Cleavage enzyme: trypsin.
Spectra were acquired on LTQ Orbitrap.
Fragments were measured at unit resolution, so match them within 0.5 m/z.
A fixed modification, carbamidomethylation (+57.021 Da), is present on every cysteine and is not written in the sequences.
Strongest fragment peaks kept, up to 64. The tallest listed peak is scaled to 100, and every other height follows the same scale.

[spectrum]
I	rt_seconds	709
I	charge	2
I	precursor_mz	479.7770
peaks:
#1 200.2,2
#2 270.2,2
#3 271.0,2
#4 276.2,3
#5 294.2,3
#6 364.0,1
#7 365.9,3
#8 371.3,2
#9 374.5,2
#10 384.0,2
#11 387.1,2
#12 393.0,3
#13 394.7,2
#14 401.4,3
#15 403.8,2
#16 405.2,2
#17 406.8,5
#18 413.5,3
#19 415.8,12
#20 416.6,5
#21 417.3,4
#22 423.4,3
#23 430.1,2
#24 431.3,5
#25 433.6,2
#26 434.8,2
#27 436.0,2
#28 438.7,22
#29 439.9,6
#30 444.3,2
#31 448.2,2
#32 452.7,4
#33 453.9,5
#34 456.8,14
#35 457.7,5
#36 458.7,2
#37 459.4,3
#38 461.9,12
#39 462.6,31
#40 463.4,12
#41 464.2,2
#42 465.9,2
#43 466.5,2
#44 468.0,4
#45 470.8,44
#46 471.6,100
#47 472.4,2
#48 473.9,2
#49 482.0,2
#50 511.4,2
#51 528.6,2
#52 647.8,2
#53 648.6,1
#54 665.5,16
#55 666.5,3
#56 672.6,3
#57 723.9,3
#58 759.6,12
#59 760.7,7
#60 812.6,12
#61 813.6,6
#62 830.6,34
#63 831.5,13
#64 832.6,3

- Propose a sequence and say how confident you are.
  KASLQHFK (confident)

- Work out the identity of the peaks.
  precursor-H2O++ (470.8); y7 (830.6); b6 (665.5); y7 iso1 (831.5); y6 (759.6); b7 (812.6); y7++ (415.8); y6 iso1 (760.7); y3 (431.3); b6 iso1 (666.5); y2 (294.2); y5 (672.6); b5-NH3 (511.4); b3-NH3 (270.2)

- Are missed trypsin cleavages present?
  It contains 1, located after K1.

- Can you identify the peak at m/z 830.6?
  The peak at m/z 830.6 belongs to y7, i.e. the last 7 residues (ASLQHFK), charge 1+.

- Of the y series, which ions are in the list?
  y2, y3, y5, y6 and y7.

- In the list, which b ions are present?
  b6 and b7.